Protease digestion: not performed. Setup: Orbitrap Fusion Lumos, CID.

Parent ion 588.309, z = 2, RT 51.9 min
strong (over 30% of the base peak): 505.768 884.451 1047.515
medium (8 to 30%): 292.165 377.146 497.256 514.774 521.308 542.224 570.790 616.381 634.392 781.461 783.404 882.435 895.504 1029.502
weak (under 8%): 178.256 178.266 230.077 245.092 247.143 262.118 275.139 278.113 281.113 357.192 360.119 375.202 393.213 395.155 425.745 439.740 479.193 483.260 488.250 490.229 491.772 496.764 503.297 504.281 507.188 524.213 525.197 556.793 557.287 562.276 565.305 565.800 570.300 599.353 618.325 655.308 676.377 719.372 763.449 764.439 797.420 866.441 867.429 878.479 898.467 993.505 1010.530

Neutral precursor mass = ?
Computed: 1174.603 Da. Method: (m/z − 1.00728) × 2.

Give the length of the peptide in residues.
Residues: 9.

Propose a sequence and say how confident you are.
{"KYTKIFNDF": 0.99}

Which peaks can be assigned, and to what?
230.077 internal ND, 262.118 internal FN, 275.139 b(2)-NH3, 281.113 y(2), 292.165 b(2), 375.202 b(3)-H2O, 377.146 y(3)-H2O, 393.213 b(3), 395.155 y(3), 439.740 b(7)-NH3 2+, 490.229 internal IFND, 496.764 b(8)-H2O 2+, 497.256 b(8)-NH3 2+, 503.297 b(4)-H2O, 504.281 b(4)-NH3, 505.768 b(8) 2+, 521.308 b(4), 524.213 y(4)-H2O, 525.197 y(4)-NH3, 542.224 y(4), 616.381 b(5)-H2O, 634.392 b(5), 655.308 y(5), 763.449 b(6)-H2O, 764.439 b(6)-NH3, 781.461 b(6), 783.404 y(6), 866.441 y(7)-H2O, 867.429 y(7)-NH3, 878.479 b(7)-NH3, 884.451 y(7), 895.504 b(7), 993.505 b(8)-NH3, 1010.530 b(8), 1029.502 y(8)-H2O, 1047.515 y(8)